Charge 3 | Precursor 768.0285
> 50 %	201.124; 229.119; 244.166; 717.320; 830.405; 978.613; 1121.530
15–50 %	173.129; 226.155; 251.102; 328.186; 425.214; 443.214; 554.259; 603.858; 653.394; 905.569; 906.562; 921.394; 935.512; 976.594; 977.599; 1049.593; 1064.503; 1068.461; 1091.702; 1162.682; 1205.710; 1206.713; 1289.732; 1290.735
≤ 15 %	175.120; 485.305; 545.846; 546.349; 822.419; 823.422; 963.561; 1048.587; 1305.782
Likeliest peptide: N[Deamidated]YQEAKDAFLGSFLYEYSR (0.75) / NYQ[Deamidated]EAKDAFLGSFLYEYSR (0.20)
The site of the modification is ambiguous.
Protein's organism: Bos taurus; Neutral mass: 2301.064 Da
Annotated peaks for the leading candidate:
175.120  y1
425.214  y3
554.259  y4
717.320  y5
830.405  y6
1064.503  y8
1121.530  y9
921.394  b8
1068.461  b9
251.102  a2

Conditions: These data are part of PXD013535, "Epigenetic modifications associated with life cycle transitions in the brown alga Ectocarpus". organism=Ectocarpus siliculosus. Conditions of this sample: strain: Ec32; material: histones from isolated nuclei; extract: acid-extracted histones, SDS-PAGE gel band, protease digest. For digestion, trypsin was used. Acquisition: HCD on Q Exactive HF-X.